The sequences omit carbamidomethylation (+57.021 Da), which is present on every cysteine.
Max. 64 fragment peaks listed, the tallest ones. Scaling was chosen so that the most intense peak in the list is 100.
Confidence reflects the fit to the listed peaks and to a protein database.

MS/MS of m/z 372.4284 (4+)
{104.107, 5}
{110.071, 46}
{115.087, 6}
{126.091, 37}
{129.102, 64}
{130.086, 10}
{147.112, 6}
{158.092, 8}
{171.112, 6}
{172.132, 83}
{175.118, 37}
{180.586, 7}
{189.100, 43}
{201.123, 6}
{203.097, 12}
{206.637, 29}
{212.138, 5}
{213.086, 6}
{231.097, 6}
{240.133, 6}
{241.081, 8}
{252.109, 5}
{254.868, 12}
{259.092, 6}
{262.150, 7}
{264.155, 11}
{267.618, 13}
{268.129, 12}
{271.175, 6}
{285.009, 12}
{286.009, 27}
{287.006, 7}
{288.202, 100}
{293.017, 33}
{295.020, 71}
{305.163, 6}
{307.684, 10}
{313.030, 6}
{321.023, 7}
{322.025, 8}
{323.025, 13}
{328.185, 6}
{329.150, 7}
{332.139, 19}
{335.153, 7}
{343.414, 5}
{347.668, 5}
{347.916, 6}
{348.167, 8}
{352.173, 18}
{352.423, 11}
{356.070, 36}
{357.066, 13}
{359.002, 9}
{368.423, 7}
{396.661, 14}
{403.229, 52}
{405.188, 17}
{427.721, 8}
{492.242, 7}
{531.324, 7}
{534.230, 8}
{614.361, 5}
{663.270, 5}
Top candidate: (ac)-KNHEEEM(ox)KDLR 85%; alternatively anything else 15%
Mods: acetylation on the N-terminus and oxidation on M7; Mass error: -2.5 ppm; Share of listed intensity explained: 34%; Cleavages seen: 5 of 10; From protein: Keratin, type I cytoskeletal 10 (KRT10, P13645); Position in protein: 285-295; Species: Homo sapiens; Measured neutral mass: 1485.684 Da
Peak annotations: 110.071 -> imm H, 158.092 -> y1-NH3, 171.112 -> b1, 175.118 -> y1, 203.097 -> b3-NH3^2, 267.618 -> b4-NH3^2, 268.129 -> b2-NH3, 271.175 -> y2-NH3, 288.202 -> y2, 332.139 -> b5-NH3^2, 396.661 -> b6-NH3^2, 403.229 -> y3, 405.188 -> b3-NH3, 531.324 -> y4, 534.230 -> b4-NH3, 614.361 -> y5-CH4SO, 663.270 -> b5-NH3

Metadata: This sample is of Mus musculus origin. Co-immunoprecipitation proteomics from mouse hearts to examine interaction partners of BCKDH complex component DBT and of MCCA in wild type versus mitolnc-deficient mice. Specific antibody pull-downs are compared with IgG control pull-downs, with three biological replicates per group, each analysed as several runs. Heart lysates in RIPA buffer immunoprecipitated with anti-DBT, anti-MCCA or IgG on protein G beads; tryptic peptides analysed label-free by nanoLC C18 on Q Exactive HF, positive ESI, data-dependent acquisition. Sample conditions: genotype: wild type; treatment: anti-MCCA antibody pull-down. Digestion: trypsin. Fragmentation technique: HCD.